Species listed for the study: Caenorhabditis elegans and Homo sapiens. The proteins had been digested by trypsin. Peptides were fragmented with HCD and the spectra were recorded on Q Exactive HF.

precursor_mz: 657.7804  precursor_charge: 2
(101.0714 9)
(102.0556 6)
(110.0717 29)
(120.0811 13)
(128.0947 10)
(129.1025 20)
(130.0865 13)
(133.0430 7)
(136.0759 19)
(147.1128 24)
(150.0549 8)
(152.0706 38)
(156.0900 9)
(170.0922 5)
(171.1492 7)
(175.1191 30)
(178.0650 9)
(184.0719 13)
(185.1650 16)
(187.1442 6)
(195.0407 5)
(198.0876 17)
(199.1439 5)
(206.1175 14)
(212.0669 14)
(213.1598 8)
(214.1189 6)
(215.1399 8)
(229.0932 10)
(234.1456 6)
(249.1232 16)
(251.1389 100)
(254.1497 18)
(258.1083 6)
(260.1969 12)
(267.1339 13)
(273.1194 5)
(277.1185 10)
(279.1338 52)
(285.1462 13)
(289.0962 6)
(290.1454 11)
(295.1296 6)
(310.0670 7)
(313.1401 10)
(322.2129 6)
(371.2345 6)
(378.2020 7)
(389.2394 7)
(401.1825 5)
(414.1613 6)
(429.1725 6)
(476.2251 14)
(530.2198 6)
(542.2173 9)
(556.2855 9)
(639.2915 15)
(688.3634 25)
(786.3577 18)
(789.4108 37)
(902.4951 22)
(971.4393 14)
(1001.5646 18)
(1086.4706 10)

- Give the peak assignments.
  y1	175.1191
y2	290.1454
y3	476.2251
y4	639.2915
y5	786.3577
y7	971.4393
y8	1086.4706
b2	229.0932
y2-NH3	273.1194
b2-NH3	212.0669
immonium Q	101.0714
immonium F	120.0811
immonium Y	136.0759

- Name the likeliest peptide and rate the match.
  NNDGQFYWDR (near certain)